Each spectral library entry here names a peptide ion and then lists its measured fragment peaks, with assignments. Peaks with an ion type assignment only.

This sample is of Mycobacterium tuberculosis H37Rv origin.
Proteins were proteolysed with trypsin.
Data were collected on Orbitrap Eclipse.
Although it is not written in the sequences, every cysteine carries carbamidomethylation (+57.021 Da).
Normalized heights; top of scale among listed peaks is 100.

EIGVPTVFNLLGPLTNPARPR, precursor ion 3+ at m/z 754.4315
MZ=120.081|INT=6 immonium F
MZ=171.113|INT=4 internal-IG
MZ=175.119|INT=5 y1
MZ=181.097|INT=3 internal-PT-H2O
MZ=183.150|INT=2 internal-PL-CO
MZ=197.129|INT=13 internal-VP
MZ=199.108|INT=3 internal-PT
MZ=211.145|INT=2 internal-PL
MZ=215.139|INT=17 a2
MZ=225.124|INT=15 b2-H2O
MZ=243.135|INT=6 b2
MZ=254.151|INT=5 internal-GVP
MZ=270.183|INT=2 internal-IGV
MZ=272.172|INT=4 y2
MZ=280.166|INT=3 internal-VPT-H2O
MZ=282.146|INT=6 b3-H2O
MZ=298.177|INT=3 internal-VPT
MZ=300.156|INT=12 b3
MZ=539.813|INT=4 y10(2+)
MZ=709.918|INT=5 y13(2+)
MZ=783.452|INT=8 y14(2+)
MZ=783.955|INT=10 y14(2+) 13C
MZ=832.986|INT=5 y15(2+)
MZ=833.489|INT=6 y15(2+) 13C
MZ=883.503|INT=5 y16(2+)
MZ=884.010|INT=6 y16(2+) 13C
MZ=923.029|INT=5 y17-H2O(2+)
MZ=923.530|INT=8 y17-NH3(2+)
MZ=932.037|INT=100 y17(2+)
MZ=1004.560|INT=2 y9-NH3
MZ=1010.082|INT=14 y19(2+)
MZ=1061.585|INT=6 y10-NH3
MZ=1174.670|INT=2 y11-NH3
Probability correct: 99%